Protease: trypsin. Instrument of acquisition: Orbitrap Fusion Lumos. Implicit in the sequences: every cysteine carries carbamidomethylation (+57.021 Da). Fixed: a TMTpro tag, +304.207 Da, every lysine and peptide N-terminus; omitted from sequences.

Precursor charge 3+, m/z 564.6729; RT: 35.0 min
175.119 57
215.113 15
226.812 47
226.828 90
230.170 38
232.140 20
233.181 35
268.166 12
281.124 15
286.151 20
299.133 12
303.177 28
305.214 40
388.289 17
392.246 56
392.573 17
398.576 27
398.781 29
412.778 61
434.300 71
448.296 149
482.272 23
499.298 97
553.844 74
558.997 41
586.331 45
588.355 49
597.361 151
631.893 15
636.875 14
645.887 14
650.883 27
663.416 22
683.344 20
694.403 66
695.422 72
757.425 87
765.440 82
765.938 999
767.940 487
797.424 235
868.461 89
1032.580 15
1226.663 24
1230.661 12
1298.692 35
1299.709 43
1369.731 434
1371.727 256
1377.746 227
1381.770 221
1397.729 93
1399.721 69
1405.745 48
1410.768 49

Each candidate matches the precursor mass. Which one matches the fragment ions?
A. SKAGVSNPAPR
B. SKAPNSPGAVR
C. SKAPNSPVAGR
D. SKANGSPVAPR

Candidate C. Matched b and y ions by option: 7 for A, 12 for B, 15 for C and 7 for D.

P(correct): 0.99
Peaks accounted for: y1 at 175.119, y2 at 232.140, y3 at 303.177, y5 at 499.298, y6 at 586.331, y8 at 797.424, y9 at 868.461, y10++ at 650.883, b1 at 392.246, b2++ at 412.778, b3++ at 448.296, b5++ at 553.844, b6++ at 597.361, b7++ at 645.887, b8++ at 695.422, y2-NH3 at 215.113, y3-NH3 at 286.151, y5-NH3 at 482.272, y7-NH3 at 683.344, b6-H2O++ at 588.355, b7-H2O++ at 636.875, precursor-NH3+++ at 558.997, internal PVA at 268.166, internal PNS-H2O at 281.124, internal PNS at 299.133, whole tag at 305.214